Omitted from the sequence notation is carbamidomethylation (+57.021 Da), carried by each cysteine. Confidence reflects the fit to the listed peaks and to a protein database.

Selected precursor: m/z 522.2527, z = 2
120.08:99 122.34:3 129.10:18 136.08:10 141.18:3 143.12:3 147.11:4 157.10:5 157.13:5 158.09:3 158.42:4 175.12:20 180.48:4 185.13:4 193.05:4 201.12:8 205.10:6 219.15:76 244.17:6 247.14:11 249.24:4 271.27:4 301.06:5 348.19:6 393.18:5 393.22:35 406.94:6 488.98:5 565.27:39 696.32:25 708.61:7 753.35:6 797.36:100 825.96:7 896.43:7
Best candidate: FVTMGN[+0.9840]FAR
Chance of being right: 99%
Modified residues: deamidation on N6
Share of listed intensity explained: 77%
From protein: Dynein axonemal assembly factor 10 (DNAAF10, Q96MX6)
Annotation:
120.08: immonium F
158.09: y1-NH3
175.12: y1
201.12: int VT
219.15: a2
247.14: b2
348.19: b3
393.22: y3
565.27: y5
696.32: y6
797.36: y7
896.43: y8

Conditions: The sample derives from Homo sapiens. Enzyme: trypsin. Dissociation method: HCD.